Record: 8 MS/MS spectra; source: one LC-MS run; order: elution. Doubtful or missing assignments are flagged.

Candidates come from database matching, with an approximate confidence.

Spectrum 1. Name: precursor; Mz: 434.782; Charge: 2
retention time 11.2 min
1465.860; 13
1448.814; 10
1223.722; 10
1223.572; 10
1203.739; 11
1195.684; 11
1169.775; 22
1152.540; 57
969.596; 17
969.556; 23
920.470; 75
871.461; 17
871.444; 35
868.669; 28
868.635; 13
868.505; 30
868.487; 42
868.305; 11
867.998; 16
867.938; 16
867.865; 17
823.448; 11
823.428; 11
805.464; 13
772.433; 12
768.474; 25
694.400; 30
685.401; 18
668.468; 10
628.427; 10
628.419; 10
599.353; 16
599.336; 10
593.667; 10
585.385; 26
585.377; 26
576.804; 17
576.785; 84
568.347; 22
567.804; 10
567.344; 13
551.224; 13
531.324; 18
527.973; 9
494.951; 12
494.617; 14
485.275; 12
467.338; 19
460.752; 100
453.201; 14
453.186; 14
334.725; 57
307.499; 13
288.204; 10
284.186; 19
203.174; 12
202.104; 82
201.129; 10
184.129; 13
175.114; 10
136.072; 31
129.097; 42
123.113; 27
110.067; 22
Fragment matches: no ion series assigned
Ranking: unknown

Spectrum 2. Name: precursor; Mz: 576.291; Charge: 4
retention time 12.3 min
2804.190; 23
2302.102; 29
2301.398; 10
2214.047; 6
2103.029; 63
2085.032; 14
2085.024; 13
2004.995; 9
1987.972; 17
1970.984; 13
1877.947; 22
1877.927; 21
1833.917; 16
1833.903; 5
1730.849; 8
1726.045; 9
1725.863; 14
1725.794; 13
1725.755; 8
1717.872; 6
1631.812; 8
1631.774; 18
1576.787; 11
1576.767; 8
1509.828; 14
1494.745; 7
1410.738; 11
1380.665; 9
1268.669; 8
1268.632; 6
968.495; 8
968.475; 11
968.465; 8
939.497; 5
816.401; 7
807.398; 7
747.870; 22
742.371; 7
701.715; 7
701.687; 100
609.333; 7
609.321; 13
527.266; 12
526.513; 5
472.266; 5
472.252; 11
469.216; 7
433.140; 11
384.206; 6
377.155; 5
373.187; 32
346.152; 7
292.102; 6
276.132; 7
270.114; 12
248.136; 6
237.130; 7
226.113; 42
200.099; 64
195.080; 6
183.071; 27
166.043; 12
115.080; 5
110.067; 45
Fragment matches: 270.114 y2+, 527.266 y5+, 1268.632 y11+, 1494.745 y13+, 747.870 y13++, 1631.774 y14+, 816.401 y14++, 1730.849 y15+, 1877.927 y16+, 939.497 y16++, 2103.029 y18+, 701.687 y18+++, 526.513 y18++++, 200.099 b2+, 472.252 b12+++, 1380.665 y12-NH3+, 807.398 y14-H2O++, 1987.972 y17-H2O+, 2085.024 y18-H2O+, 2214.047 y19-NH3+, 183.071 b2-NH3+, 373.187 internal PQF, 384.206 internal FVH, 472.266 internal PQFV, 609.321 internal PQFVH
Ranking: {"AQPQFVHPEHRSFVDLSGHN": "probable, 90%"}
Cleavages seen: 9 of 19
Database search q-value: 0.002
Protein match: Calsyntenin-1 (CLSTN1, O94985)

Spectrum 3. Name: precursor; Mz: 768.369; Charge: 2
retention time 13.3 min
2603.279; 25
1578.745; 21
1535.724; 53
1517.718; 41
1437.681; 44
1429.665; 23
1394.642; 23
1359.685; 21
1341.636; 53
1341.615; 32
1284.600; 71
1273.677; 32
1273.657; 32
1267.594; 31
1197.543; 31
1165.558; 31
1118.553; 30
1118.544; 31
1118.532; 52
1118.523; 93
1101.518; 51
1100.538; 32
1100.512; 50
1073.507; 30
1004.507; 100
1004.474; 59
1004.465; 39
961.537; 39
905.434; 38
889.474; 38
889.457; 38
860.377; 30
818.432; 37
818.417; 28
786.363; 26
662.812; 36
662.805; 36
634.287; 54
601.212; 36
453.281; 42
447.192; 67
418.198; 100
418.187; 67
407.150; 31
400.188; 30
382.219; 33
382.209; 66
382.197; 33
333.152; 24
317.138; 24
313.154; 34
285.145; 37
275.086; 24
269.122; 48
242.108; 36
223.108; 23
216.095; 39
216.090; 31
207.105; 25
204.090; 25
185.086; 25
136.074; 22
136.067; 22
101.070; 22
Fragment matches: 418.198 y5+, 818.417 b9+, 889.457 b10+, 1004.465 b11+, 1118.523 b12+, 216.095 y3-H2O+, 400.188 y5-H2O+, 1100.512 b12-H2O+, 1101.518 b12-NH3+, 1197.543 b13-H2O+, 1284.600 b14-H2O+, 1341.615 b15-H2O+, 1535.724 p+, 313.154 internal PSGA, 382.209 internal PGGGI, 136.074 immonium Y
Ranking: {"VPGGGISSYADNPSGAS": "probable, 90%"}
Cleavages seen: 4 of 16
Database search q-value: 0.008
Protein match: Ectonucleoside triphosphate diphosphohydrolase 2 (ENTPD2, Q9Y5L3)

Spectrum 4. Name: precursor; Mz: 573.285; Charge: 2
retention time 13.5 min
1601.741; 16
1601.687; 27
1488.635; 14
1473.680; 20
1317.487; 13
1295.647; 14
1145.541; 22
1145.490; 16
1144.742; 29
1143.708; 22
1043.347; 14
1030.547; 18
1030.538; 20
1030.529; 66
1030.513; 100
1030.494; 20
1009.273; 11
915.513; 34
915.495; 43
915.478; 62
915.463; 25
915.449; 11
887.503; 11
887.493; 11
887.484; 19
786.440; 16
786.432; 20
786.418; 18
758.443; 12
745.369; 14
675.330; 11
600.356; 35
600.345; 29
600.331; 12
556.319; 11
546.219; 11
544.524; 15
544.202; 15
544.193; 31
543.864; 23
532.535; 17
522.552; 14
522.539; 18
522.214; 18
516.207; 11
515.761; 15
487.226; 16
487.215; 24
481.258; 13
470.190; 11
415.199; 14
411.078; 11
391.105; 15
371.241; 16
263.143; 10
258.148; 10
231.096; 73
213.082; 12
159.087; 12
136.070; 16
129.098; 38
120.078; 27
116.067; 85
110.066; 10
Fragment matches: 116.067 y1+, 231.096 y2+, 546.219 y4+, 258.148 b2+, 371.241 b3+, 600.345 b5+, 786.432 b6+, 915.463 b7+, 1030.494 b8+, 515.761 b8++, 213.082 y2-H2O+, 887.484 a7+, 1145.541 p+
Ranking: {"TRITQWEDP": "probable, 95%"}
Cleavages seen: 6 of 8
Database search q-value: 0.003
Protein match: E3 ubiquitin-protein ligase Itchy homolog (ITCH, Q96J02)

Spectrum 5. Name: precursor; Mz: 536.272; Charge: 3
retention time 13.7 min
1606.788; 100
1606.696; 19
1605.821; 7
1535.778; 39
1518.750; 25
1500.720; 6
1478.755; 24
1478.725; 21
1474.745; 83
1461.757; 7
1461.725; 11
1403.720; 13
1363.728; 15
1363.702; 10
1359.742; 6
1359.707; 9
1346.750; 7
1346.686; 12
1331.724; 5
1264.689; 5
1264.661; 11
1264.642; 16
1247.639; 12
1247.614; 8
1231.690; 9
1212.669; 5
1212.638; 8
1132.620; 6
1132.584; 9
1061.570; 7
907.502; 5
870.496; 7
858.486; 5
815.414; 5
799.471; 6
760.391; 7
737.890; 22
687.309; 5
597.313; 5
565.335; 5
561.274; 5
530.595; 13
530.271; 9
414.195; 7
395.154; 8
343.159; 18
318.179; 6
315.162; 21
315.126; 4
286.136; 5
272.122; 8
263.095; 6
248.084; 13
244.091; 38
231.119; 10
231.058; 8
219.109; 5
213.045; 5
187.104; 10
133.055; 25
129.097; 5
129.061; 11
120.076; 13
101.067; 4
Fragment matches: 248.084 y2+, 395.154 y3+, 597.313 y10++, 1264.642 y11+, 1363.702 y12+, 1478.725 y13+, 1535.778 y14+, 129.061 b2+, 244.091 b3+, 343.159 b4+, 414.195 b5+, 561.274 b6+, 1212.638 b12+, 1359.707 b13+, 1474.745 b14+, 737.890 b14++, 231.058 y2-NH3+, 1247.614 y11-NH3+, 1346.686 y12-NH3+, 1461.725 y13-NH3+, 1518.750 y14-NH3+, 907.502 b9-H2O+, 101.067 a2+, 315.162 a4+, 1331.724 a13+, 530.271 p-H2O+++, 530.595 p-NH3+++, 1606.788 p+, 219.109 internal AF, 272.122 internal GDV, 286.136 internal DVA, 318.179 internal VAF
Ranking: {"AGDVAFVKHSTVFDN": "confident, 99%"}
Cleavages seen: 9 of 14
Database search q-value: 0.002
Protein match: Serotransferrin (TF, Q29443)

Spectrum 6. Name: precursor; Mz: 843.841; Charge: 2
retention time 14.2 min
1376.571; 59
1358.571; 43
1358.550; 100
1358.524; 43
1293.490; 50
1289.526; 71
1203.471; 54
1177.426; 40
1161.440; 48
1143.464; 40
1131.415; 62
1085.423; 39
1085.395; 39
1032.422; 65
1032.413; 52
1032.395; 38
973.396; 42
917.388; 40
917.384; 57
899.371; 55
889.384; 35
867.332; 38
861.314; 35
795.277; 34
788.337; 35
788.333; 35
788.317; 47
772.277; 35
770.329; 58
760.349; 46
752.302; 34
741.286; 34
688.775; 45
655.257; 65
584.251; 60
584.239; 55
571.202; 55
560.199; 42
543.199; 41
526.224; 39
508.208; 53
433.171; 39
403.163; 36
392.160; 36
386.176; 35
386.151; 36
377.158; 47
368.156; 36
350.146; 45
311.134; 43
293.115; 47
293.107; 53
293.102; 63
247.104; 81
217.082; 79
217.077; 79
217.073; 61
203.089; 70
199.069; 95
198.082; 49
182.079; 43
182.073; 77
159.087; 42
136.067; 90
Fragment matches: 182.079 y1+, 311.134 y2+, 526.224 y4+, 655.257 y5+, 1085.395 y8+, 386.176 b5+, 788.317 b8+, 917.384 b9+, 1032.395 b10+, 1161.440 b11+, 1289.526 b12+, 1376.571 b13+, 293.115 y2-H2O+, 508.208 y4-H2O+, 752.302 y6-H2O+, 368.156 b5-H2O+, 584.239 b7-H2O+, 770.329 b8-H2O+, 899.371 b9-H2O+, 1143.464 b11-H2O+, 1358.524 b13-H2O+, 889.384 a9+, 403.163 internal SEW, 560.199 internal EWED
Ranking: {"GPSGSSEWEDEQSEY": "confident, 99%"}
Cleavages seen: 9 of 14
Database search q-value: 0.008
Protein match: Stanniocalcin-2 (STC2, O76061)

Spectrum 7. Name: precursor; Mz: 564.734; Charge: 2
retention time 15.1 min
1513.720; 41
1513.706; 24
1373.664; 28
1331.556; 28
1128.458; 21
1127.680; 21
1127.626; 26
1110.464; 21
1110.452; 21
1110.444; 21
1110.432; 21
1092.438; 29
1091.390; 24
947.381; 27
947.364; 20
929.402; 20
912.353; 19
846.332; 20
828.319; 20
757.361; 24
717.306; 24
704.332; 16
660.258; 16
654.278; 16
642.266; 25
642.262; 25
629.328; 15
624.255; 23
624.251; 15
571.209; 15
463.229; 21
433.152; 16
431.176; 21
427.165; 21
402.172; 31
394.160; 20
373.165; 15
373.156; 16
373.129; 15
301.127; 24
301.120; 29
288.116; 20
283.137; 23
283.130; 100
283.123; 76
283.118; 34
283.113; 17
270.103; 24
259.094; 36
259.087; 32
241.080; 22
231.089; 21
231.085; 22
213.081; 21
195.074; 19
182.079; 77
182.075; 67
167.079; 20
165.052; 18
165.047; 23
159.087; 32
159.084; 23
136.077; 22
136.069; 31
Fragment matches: 182.079 y1+, 283.130 y2+, 259.094 b2+, 660.258 b5+, 846.332 b7+, 947.381 b8+, 394.160 y3-H2O+, 241.080 b2-H2O+, 427.165 b3-H2O+, 642.262 b5-H2O+, 828.319 b7-H2O+, 1128.458 p+, 288.116 internal TGE, 136.077 immonium Y
Ranking: {"EEWNTGETY": "confident, 99%"}
Cleavages seen: 4 of 8
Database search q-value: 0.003
Protein match: Immunoglobulin heavy constant mu (IGHM, P01871)

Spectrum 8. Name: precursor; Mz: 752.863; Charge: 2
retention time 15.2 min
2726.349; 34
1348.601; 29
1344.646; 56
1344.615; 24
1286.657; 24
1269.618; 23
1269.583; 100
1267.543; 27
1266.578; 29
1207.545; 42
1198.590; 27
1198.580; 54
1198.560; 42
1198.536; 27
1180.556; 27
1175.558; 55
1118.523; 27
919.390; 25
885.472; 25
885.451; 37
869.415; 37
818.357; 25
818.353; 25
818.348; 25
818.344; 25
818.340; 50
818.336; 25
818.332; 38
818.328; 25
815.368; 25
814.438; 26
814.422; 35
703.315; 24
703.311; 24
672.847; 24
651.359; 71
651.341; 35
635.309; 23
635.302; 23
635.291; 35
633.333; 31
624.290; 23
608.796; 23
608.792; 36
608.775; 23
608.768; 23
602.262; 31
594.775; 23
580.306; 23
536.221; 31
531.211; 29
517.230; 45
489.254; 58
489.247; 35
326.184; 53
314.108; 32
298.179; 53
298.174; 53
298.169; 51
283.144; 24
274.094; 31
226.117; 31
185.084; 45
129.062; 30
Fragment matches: 1207.545 y14+, 298.174 b3+, 580.306 b7+, 651.341 b8+, 814.422 b9+, 885.451 b10+, 1344.615 b15+, 602.262 y7-H2O+, 633.333 b8-H2O+, 1198.536 b13-H2O+, 1269.583 b14-H2O+, 226.117 internal PGA, 283.144 internal PGAG
Ranking: {"SPIPGAGAYADDTAGAA": "probable, 90%"}
Cleavages seen: 6 of 16
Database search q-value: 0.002
Protein match: N(4)-(beta-N-acetylglucosaminyl)-L-asparaginase (AGA, P20933)

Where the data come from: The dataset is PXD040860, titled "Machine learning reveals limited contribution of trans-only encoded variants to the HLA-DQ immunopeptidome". Sample from Homo sapiens. The sample: run type: fraction series; strain: IHW09061; material: HLA-homozygous B lymphoblastoid cells; medium: RPMI with 15% fetal bovine serum and sodium pyruvate; extract: HLA-DQ-bound peptides (SPVL3 antibody affinity eluate); fraction: RP-HPLC fraction 19. No digest: the peptides were measured without adding a protease. MS used: TripleTOF 5600.